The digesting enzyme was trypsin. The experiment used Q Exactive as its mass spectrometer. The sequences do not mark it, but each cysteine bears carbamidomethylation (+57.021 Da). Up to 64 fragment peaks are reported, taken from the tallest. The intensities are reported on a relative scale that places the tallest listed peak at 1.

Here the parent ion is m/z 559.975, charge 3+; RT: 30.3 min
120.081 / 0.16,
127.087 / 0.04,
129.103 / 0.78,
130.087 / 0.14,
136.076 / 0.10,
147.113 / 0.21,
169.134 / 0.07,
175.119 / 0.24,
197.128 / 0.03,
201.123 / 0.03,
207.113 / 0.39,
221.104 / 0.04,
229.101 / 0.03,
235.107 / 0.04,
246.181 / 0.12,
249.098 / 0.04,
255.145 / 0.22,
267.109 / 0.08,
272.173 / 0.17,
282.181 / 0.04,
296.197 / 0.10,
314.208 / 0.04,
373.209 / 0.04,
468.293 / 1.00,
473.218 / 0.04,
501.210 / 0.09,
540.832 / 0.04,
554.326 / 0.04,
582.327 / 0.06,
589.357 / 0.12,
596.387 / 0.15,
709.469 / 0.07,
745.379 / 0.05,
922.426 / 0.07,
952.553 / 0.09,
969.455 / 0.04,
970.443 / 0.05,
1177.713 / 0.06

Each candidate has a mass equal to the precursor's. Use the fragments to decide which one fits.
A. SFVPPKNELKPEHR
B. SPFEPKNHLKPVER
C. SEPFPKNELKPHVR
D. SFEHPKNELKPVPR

It is D, SFEHPKNELKPVPR. How many b and y ions does each candidate match? 2 for A, 1 for B, 1 for C and 12 for D.

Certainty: very high
Explained peaks:
175.119	y1+
272.173	y2+
468.293	y4+
596.387	y5+
709.469	y6+
952.553	y8+
540.832	y9++
1177.713	y10+
589.357	y10++
235.107	b2+
501.210	b4+
969.455	b8+
255.145	y2-NH3+
207.113	a2+
473.218	a4+
169.134	int PV-CO
197.128	int PV
249.098	int EH-H2O
267.109	int EH
582.327	int PKNEL
120.081	imm. F